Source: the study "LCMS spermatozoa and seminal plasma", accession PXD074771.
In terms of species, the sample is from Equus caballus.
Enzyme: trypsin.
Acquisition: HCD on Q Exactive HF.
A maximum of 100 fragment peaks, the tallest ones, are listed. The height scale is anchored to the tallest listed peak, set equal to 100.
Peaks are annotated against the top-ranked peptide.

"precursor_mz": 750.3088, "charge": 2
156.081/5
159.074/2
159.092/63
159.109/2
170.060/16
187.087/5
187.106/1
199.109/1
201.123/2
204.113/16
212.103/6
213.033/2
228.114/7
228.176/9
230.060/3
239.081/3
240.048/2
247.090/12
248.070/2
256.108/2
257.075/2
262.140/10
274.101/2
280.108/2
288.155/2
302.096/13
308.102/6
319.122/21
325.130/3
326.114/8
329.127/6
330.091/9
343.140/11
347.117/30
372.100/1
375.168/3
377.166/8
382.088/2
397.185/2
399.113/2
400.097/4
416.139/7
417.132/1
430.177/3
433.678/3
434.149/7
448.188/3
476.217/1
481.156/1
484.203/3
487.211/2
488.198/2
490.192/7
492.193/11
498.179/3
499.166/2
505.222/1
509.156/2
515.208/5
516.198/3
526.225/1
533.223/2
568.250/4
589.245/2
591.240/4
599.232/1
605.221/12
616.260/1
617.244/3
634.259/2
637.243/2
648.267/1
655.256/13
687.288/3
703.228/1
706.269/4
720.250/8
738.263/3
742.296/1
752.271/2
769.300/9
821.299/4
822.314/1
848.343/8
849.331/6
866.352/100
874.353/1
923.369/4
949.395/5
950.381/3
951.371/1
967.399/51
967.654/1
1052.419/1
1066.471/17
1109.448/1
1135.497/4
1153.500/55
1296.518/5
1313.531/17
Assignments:
- immonium W, 159.092
- internal SV, 187.106
- internal TP, 199.109
- internal VT, 201.123
- internal PN, 212.103
- internal C(cam)S-18, 230.060
- internal C(cam)S, 248.070
- y2, 262.140
- internal SVT, 288.155
- a2, 319.122
- b2, 347.117
- internal PNY, 375.168
- y3, 377.166
- b3-18, 416.139
- y7^2, 433.678
- b3, 434.149
- internal C(cam)SVT, 448.188
- internal TPNY, 476.217
- y8^2, 484.203
- internal PNYD, 490.192
- y4, 492.193
- a4, 505.222
- b4-18, 515.208
- b4, 533.223
- y10-18^2, 568.250
- internal PNYDD, 605.221
- b5-18, 616.260
- b5, 634.259
- y5-18, 637.243
- y11-18^2, 648.267
- y5, 655.256
- internal PNYDDD, 720.250
- y6-17, 752.271
- y6, 769.300
- y7-18, 848.343
- y7-17, 849.331
- y7, 866.352
- y8-18, 949.395
- y8-17, 950.381
- y8, 967.399
- y9, 1066.471
- y10-18, 1135.497
- y10, 1153.500
- y11, 1313.531
Call: WC(cam)SVTPNYDDDK
Probability: 99%
Other contenders: none
PTMs: carbamidomethylation on C2; Intensity explained: 70%; Cleavages seen: 10 of 11; Protein's organism: Equus caballus